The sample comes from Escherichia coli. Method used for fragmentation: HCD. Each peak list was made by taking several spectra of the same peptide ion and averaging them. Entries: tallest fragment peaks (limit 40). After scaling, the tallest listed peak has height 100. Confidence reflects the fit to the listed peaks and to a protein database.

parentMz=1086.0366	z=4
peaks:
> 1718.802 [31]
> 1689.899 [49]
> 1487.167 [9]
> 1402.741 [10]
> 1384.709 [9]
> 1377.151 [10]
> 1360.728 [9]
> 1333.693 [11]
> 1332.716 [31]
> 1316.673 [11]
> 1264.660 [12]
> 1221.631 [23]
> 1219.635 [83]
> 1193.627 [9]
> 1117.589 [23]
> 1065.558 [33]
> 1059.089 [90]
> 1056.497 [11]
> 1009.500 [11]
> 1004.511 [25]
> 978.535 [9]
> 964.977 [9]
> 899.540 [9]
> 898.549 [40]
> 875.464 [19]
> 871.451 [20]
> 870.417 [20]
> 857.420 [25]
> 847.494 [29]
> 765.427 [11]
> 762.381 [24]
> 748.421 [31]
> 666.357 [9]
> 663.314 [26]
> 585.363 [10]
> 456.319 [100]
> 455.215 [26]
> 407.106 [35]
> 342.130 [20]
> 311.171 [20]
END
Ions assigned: y4 = 456.32, y9 = 1065.56, y6 = 748.42, y7 = 847.49, internal PDEI = 455.22, internal PDE = 342.13, b9 = 870.42, y11 = 1264.66, b10 = 1056.50, y5 = 585.36, y10 = 1193.63, y8 = 978.54
Matches:
1) AAPDEITTAWPVN(deam)VGPLN(deam)PHLYTPNQMFAQSMVYEPLVK, low, 40%
2) AAPDEITTAWPVN(deam)VGPLNPHLYTPN(deam)QMFAQSMVYEPLVK, low, 40%
3) AAPDEITTAWPVNVGPLN(deam)PHLYTPN(deam)QMFAQSMVYEPLVK, very low, 10%
Protein match: Nickel-binding periplasmic protein (nikA, P33590) | Residues: 23-61